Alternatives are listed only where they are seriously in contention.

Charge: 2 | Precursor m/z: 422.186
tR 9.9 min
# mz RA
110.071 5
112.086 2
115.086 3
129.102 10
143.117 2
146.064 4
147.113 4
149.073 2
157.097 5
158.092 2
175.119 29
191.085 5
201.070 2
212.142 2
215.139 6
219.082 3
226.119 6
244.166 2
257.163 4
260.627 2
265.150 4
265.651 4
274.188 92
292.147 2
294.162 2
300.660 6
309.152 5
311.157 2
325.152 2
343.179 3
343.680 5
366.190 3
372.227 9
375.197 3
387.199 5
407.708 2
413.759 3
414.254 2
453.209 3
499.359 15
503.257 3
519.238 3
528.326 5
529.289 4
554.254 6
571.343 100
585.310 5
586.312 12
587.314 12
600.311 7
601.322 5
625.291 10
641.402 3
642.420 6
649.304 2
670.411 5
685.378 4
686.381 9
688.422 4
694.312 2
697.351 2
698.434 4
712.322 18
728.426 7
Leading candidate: MSATYDR (confidence 0.98)
PTMs: none | Matched intensity: 16% | Bond coverage: 5 of 6 | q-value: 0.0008 | Protein match: Transmembrane protease serine (TMPRSS11BNL, A0A3Q1MRJ0) | Residues: 178-184 | Residues the ladder does not order: Y5-D6
Explained peaks: {"y1": 175.12, "y6": 712.32, "y5": 625.29, "y4": 554.25, "a2": 191.09, "y3": 453.21, "b2": 219.08, "y1-NH3": 158.09, "imm R-NH3": 112.09, "y6-H2O": 694.31, "b2-H2O": 201.07}

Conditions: Species of origin: Bos taurus. Rumen epithelium ground in liquid nitrogen, lysed in urea buffer, reduced, alkylated, acetone precipitated, trypsin digested and C18 desalted. Label-free nanoLC-MS/MS on a C18 column with a Q Exactive HF, data-dependent top-40 HCD. Sample details: strain: Holstein; material: rumen epithelium. Proteins were proteolysed with trypsin. Data were collected with HCD fragmentation on Q Exactive HF.